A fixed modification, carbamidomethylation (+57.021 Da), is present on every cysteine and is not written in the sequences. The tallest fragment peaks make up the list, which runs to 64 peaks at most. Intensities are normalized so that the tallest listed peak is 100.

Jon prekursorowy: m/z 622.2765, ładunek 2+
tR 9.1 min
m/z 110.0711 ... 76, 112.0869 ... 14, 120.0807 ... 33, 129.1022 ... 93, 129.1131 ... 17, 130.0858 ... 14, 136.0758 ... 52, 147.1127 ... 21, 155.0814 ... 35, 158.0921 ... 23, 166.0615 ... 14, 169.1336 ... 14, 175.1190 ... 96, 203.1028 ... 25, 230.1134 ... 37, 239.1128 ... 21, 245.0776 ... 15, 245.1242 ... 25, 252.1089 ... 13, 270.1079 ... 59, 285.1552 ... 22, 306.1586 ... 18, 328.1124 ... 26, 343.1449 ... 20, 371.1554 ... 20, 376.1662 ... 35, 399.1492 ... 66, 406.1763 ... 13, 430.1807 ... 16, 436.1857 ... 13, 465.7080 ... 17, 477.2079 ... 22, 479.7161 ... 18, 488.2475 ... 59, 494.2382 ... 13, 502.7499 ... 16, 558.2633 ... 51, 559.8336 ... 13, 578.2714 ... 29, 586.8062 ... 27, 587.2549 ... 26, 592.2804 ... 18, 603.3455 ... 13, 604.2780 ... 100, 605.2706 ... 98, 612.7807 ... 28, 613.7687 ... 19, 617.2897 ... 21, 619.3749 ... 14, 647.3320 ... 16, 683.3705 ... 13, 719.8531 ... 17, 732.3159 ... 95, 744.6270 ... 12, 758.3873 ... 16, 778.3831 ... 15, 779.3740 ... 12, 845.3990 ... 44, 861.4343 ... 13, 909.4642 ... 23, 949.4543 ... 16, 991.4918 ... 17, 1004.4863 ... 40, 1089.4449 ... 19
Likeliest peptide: (+26)-AGDEIDEPSER [good]
PTMs: an acetaldehyde adduct on the N-terminus | Calculated mass: 1242.5364 Da | Explained intensity: 29% | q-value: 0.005 | Organism: Homo sapiens | Neutral mass: 1242.538 Da
Assignments:
112.0869,imm R-NH3
129.1131,imm R
155.0814,b2
158.0921,y1-NH3
175.1190,y1
270.1079,b3
371.1554,a4
399.1492,b4
488.2475,y4
617.2897,y5
732.3159,y6
845.3990,y7

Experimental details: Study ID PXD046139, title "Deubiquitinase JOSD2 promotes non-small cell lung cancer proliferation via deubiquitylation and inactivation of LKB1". The sample was prepared from Homo sapiens. Recorded for this sample: material: cell lysate affinity pull-down. Cleaved with trypsin. The instrument was Q Exactive Plus, and the fragmentation method was HCD.